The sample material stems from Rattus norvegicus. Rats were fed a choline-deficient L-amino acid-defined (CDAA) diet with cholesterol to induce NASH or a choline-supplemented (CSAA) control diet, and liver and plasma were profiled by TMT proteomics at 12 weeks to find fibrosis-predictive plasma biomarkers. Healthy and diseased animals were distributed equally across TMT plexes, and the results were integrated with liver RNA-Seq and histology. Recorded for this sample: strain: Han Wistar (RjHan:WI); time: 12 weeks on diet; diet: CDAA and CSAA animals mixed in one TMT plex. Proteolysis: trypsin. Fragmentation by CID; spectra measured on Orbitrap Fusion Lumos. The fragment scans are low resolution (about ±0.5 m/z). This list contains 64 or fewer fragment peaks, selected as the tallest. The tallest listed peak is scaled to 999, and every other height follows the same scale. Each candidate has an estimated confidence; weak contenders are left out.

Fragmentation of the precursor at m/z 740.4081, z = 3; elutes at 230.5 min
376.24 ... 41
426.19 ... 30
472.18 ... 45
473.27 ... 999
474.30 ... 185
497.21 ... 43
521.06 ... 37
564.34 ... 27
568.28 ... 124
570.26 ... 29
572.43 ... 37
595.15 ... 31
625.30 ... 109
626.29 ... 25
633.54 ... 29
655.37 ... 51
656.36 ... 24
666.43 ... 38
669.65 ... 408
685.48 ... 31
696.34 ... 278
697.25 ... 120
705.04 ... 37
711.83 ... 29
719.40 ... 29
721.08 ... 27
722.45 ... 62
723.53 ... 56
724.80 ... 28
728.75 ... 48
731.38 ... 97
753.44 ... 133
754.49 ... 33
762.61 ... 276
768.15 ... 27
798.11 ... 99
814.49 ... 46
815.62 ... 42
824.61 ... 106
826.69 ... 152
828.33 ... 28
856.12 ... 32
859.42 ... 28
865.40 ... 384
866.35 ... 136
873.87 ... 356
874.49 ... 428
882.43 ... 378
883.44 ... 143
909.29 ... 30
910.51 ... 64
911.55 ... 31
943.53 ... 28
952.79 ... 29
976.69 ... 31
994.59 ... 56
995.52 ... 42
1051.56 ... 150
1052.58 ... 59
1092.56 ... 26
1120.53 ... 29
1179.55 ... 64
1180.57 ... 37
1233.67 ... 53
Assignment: [Acetyl]-AAAVAAAGAGEPLSPEELVPK[TMT6plex]
How sure: 99%
Modifications: acetylation on the N-terminus and a TMT 6/10/11-plex tag on K21 | Theoretical neutral mass: 2218.2048 Da | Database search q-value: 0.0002 | Precursor neutral mass: 2218.202 Da | Order taken from the database: A1-A5, G10-E11, P12-L13
Assigned peaks: y(1) 376.24; y(2) 473.27; y(3) 572.43; y(4) 685.48; y(5) 814.49; y(6) 943.53; y(8)^2 564.34; y(10)^2 669.65; y(12)^2 762.61; y(13)^2 798.11; y(14)^2 826.69; b(5) 426.19; b(6) 497.21; b(7) 568.28; b(8) 625.30; b(9) 696.34; b(11) 882.43; b(13) 1092.56; b(14) 1179.55; b(18)^2 824.61; b(19)^2 873.87; b(19)-H2O^2 865.40; b(10) or y(12)-H2O^2 753.44; y(2) 13C 474.30; b(8) 13C 626.29; b(9) 13C 697.25; b(11) 13C 883.44; b(14) 13C 1180.57